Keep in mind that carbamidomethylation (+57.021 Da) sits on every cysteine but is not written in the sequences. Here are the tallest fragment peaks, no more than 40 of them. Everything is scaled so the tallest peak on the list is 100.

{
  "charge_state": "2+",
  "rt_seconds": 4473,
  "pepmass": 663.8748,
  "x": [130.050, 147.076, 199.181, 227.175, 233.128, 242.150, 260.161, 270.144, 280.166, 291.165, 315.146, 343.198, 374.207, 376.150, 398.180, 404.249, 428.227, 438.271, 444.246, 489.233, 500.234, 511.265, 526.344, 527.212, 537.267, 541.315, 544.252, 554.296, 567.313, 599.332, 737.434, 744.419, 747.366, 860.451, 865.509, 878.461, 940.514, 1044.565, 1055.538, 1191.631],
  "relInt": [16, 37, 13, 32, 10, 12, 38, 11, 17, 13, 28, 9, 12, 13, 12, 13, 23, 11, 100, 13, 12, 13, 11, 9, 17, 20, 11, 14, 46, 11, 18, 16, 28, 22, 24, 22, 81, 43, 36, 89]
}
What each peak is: y1 +Q = 147.076; y2 +L = 260.161; y4 +PS = 444.246; b2 +LL = 227.175; b4 +IW = 526.344; y1-NH3 = 130.050; y2-H2O = 242.150; y5-H2O = 554.296; b6-H2O = 737.434; a2 = 199.181; IWQ internal = 428.227; LIWQ internal = 541.315; WQTQ internal = 544.252
Shortlist: {"LLIWQTQPSLQ": "99%"}
PTMs: none; Formula: C62H99N15O17; Calculated mass: 1325.7343 Da; Precursor error: +0.5 ppm; Backbone bonds with an ion: 5 of 10; From protein: Uncharacterized protein (CHLRE_17g721300v5, A8J6F2); Species: Chlamydomonas reinhardtii; Measured neutral mass: 1325.735 Da; Order not fixed by the main ion series: I3-W4, Q5-Q7, P8-S9

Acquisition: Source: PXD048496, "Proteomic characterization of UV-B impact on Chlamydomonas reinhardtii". The sample was prepared from Chlamydomonas reinhardtii. The sample: material: cells, membrane-enriched pellet; treatment: control (UV-B blocked); time: 16 h; medium: High Salt Medium. The peptides result from digestion with trypsin. Data acquired on Q Exactive HF.